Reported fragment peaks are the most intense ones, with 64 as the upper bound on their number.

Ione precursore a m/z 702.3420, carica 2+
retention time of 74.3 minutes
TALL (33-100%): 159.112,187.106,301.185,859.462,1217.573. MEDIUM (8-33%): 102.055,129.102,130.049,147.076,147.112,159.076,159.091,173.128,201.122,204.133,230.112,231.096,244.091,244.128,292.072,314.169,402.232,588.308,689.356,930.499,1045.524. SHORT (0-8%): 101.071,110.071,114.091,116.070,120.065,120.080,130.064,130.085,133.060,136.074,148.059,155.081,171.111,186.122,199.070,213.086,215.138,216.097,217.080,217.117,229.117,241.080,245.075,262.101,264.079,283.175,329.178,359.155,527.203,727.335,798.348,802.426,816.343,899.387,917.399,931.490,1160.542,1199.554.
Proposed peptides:
- SVGDN[Deamidated]AGITWTPGK, very strong, 98%
PTMs: deamidation on N5; Formula: C61H94N16O22; Calculated mass: 1402.6729 Da; Precursor mass error: -2.4 ppm; Matched intensity: 66%; Cleavages seen: 11 of 13; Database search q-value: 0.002; Protein: HIT family protein (GXM18_12455, A0ABX6J881); Species: Blautia producta; Observed mass: 1402.669 Da; Order taken from the database: S1-V2, G7-I8
Fragment annotation: 147.11 -> y1 | 204.13 -> y2 | 301.19 -> y3 | 402.23 -> y4 | 588.31 -> y5 | 689.36 -> y6 | 859.46 -> y8 | 930.50 -> y9 | 1045.52 -> y10 | 1160.54 -> y11 | 1217.57 -> y12 | 187.11 -> b2 | 244.13 -> b3 | 359.16 -> b4 | 129.10 -> y1-H2O | 130.09 -> y1-NH3 | 186.12 -> y2-H2O | 283.18 -> y3-H2O | 1199.55 -> y12-H2O | 527.20 -> b6-H2O | 159.11 -> a2 | 155.08 -> internal PG | 171.11 -> internal GI | 215.14 -> internal IT | 244.09 -> internal N[Deamidated]AG | 159.09 -> W immonium

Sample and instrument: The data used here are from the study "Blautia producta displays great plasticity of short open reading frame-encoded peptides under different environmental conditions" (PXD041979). Taxonomy: Blautia producta ATCC 27340 = DSM 2950. Conditions of this sample: strain: DSM 2950; genome: CP039126; material: cells; time: exponential phase; medium: YCFA; extract: low-molecular-weight fraction, basic depletion (ACN/TEAB). Protein digestion was performed with trypsin. Tandem mass spectra were obtained by HCD.